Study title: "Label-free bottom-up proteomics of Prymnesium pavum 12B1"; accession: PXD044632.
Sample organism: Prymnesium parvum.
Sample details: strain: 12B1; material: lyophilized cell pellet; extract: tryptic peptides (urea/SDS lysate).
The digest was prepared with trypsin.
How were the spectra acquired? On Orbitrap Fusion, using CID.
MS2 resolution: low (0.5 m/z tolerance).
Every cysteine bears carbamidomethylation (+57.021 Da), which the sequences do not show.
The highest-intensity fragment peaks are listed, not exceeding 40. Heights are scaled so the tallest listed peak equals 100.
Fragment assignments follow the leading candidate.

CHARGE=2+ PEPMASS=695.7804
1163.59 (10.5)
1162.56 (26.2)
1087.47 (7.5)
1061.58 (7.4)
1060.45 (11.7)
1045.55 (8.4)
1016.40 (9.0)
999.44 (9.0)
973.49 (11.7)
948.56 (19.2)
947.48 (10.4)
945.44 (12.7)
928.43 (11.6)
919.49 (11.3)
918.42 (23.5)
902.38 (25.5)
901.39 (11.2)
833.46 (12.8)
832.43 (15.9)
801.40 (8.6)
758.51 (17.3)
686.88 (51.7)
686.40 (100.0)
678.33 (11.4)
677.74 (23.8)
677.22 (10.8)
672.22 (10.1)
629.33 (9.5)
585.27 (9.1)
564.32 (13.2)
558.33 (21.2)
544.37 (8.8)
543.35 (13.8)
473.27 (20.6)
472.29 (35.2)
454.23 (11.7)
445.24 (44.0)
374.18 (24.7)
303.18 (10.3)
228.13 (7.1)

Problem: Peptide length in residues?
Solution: It contains 13 residues.

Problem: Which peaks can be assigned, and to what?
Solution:
  454.23 y3 +CFK
  585.27 y4 +M
  672.22 y5 +S
  801.40 y6 +E
  902.38 y7 +T
  973.49 y8 +A
  1060.45 y9 +S
  303.18 a4
  686.40 precursor-H2O²⁺
  1061.58 y9 isotope

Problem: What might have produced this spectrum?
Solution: DGASSATESMCFK (very high, 99%)

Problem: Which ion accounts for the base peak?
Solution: For m/z 686.40, the assignment is precursor-H2O²⁺: the whole peptide after loss of water.

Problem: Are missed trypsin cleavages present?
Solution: None present.